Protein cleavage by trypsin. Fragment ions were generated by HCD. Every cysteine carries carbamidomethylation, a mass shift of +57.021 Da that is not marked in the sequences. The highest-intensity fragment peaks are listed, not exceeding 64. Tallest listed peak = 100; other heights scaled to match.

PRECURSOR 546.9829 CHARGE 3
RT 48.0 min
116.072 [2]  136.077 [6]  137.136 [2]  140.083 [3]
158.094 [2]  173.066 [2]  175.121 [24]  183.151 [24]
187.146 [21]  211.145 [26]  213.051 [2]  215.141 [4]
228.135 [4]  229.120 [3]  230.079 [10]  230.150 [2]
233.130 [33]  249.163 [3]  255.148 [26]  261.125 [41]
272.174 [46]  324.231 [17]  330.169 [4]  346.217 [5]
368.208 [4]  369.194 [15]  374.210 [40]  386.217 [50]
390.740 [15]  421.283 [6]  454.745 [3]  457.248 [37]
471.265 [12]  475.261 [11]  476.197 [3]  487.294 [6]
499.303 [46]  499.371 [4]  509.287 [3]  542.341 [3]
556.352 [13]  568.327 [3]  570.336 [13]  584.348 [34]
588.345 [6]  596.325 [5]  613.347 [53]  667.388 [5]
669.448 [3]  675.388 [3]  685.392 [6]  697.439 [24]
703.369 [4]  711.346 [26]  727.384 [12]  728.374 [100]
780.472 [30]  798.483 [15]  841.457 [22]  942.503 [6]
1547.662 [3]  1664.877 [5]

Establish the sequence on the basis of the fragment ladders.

Since the precursor at m/z 546.9829 has charge 3+, its neutral mass is 1637.927 Da.

y-ion series, C-terminus onward, starting at 19.018 (water plus a proton):
y1 175.121: +156.103 = R
y2 272.174: +97.053 = P
y3 386.217: +114.043 = N
y4 499.303: +113.086 = L/I
y5 613.347: +114.044 = N
y6 728.374: +115.027 = possibly D
y7 841.457: +113.083 = L/I
y8 942.503: +101.046 = T
Remaining mass between the last y ion and MH+: 696.43 = a gap, not read here

b-ion series, N-terminus onward, starting at 1.007 (a proton):
b2 211.145: +210.138 = a gap that could be L/I + P
b3 324.231: +113.086 = L/I
b4 421.283: +97.052 = P
b5 584.348: +163.065 = Y
b6 697.439: +113.091 = L/I
b7 798.483: +101.044 = T

So far the sequence reads <210.138>LPYLTL<115.027>NLNPR, with masses in place of the unread parts. Any L could be I.

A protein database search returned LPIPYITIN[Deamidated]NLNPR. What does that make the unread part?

210.138 Da is LP, whose residues add up to 210.137.
115.027 Da is N[Deamidated], whose residues add up to 115.027.
Whole peptide: calculated 1637.914 Da, measured 1637.927.

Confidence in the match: near certain, 99%
Explained peaks: 175.121 is y1 | 272.174 is y2 | 386.217 is y3 | 499.303 is y4 | 613.347 is y5 | 728.374 is y6 | 841.457 is y7 | 942.503 is y8 | 509.287 is y13^3 | 211.145 is b2 | 324.231 is b3 | 421.283 is b4 | 584.348 is b5 | 697.439 is b6 | 798.483 is b7 | 158.094 is y1-17 | 255.148 is y2-17 | 368.208 is y3-18 | 369.194 is y3-17 | 596.325 is y5-17 | 711.346 is y6-17 | 780.472 is b7-18 | 183.151 is a2 | 556.352 is a5 | 187.146 is int. IT-28 | 215.141 is int. IT | 228.135 is int. NL | 229.120 is int. IN[Deamidated] | 230.079 is int. N[Deamidated]N | 233.130 is int. PY-28 | 261.125 is int. PY | 330.169 is int. TIN[Deamidated] | 374.210 is int. IPY | 471.265 is int. PIPY | 475.261 is int. PYIT | 487.294 is int. IPYI | 588.345 is int. PYITI | 703.369 is int. PYITIN[Deamidated] | 136.077 is immonium Y